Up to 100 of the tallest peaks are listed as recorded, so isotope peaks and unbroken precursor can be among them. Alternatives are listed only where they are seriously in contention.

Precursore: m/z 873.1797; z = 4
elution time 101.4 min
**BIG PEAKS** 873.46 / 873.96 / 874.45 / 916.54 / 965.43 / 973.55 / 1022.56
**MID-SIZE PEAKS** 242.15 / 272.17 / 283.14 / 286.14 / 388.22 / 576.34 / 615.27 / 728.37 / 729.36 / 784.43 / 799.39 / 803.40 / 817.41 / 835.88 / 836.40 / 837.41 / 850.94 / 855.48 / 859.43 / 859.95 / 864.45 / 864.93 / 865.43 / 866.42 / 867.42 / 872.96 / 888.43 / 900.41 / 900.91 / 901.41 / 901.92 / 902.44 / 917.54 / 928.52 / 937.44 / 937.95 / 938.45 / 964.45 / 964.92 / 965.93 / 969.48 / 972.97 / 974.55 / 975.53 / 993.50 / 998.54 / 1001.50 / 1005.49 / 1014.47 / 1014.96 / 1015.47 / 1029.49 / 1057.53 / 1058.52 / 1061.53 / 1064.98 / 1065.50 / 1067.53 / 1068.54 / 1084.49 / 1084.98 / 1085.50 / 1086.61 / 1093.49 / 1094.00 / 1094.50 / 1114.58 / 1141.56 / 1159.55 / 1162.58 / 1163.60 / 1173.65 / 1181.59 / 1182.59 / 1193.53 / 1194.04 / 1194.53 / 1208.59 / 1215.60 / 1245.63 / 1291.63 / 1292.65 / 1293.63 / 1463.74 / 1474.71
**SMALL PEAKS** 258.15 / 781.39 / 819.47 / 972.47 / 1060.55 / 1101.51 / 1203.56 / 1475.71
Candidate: YDHQAEEDLRNWIEEVTGMSIGPNFQLGLK, strong, 90%
PTMs: none
Elemental formula: C154H233N41O50S
Calculated mass: 3488.6671 Da
Precursor error: +6.5 ppm
Intensity explained: 30%
Protein: Calponin-3 (CNN3, Q15417)
Organism: Homo sapiens
Precursor neutral mass: 3488.690 Da
Fragment annotation:
| m/z | ion |
|---|---|
| 258.15 | internal-VTG |
| 819.47 | y7 |
| 835.88 | b13 2+ |
| 900.41 | b14 2+ |
| 900.91 | b14 2+ 13C |
| 901.41 | b14 2+ 13C2 |
| 901.92 | b14 2+ 13C3 |
| 916.54 | y8 |
| 917.54 | y8 13C |
| 964.92 | b15 2+ |
| 965.43 | b15 2+ 13C |
| 965.93 | b15 2+ 13C2 |
| 973.55 | y9 |
| 974.55 | y9 13C |
| 1014.47 | b16 2+ |
| 1064.98 | b17 2+ |
| 1084.49 | b18-H2O 2+ |
| 1084.98 | b18-H2O 2+ 13C |
| 1086.61 | y10 |
| 1093.49 | b18 2+ |
| 1094.00 | b18 2+ 13C |
| 1094.50 | b18 2+ 13C2 |
| 1173.65 | y11 |
| 1193.53 | b20-H2O 2+ |
| 1194.04 | b20-H2O 2+ 13C |
| 1194.53 | b20-H2O 2+ 13C2 |

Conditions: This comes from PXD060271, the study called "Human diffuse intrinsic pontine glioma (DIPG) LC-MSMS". Taxonomy: Homo sapiens. Sample details: material: cells; extract: anti-Flag immunoprecipitation. The protease used was trypsin. Instrument and fragmentation method: Q Exactive HF, HCD.